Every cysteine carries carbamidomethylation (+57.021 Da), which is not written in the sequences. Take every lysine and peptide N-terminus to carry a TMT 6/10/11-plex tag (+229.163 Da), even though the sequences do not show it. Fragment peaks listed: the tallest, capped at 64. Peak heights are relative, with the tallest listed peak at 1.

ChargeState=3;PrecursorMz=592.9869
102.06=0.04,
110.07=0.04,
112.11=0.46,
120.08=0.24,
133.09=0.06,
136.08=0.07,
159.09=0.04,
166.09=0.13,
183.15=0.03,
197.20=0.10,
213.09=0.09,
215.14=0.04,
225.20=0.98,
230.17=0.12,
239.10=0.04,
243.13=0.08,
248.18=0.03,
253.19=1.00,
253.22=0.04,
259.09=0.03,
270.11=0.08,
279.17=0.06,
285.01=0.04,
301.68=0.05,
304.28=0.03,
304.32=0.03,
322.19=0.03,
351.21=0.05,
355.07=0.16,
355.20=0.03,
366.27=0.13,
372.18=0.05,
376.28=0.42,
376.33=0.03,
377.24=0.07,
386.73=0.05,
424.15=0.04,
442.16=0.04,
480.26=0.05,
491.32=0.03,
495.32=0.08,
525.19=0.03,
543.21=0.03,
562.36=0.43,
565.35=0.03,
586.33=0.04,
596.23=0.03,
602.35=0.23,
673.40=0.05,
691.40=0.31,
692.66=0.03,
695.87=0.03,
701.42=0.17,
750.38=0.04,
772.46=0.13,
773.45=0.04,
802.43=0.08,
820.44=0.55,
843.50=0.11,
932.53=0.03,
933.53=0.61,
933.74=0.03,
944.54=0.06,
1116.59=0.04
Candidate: FPQVAATGDGPDIIF
Chance of being right: 99%
Chemical formula: C80[13C]4H126N17[15N]O24; Explained intensity: 17%; Taxon: Escherichia coli; Neutral mass: 1775.939 Da; Termini: one end was not made by the enzyme; Residues whose order the peaks leave open: P2-Q3, G8-D9, G10-I13
Fragment matches:
- 166.09: y(1)
- 279.17: y(2)
- 377.24: b(1)
- 602.35: b(3)
- 701.42: b(4)
- 772.46: b(5)
- 843.50: b(6)
- 944.54: b(7)
- 1116.59: b(9)
- 586.33: y(5)-H2O
- 120.08: Imm-F
- 230.17: whole tag

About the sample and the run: The sample was obtained from Rattus norvegicus. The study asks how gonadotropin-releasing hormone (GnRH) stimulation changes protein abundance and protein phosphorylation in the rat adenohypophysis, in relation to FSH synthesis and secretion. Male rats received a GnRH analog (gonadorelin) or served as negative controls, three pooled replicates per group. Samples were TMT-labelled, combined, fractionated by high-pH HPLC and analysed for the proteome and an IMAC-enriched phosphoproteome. Conditions of this sample: material: adenohypophysis; multiplexed conditions: negative control and GnRH (gonadorelin) treated. Protein cleavage by trypsin. Fragmentation: HCD; instrument: Q Exactive HF.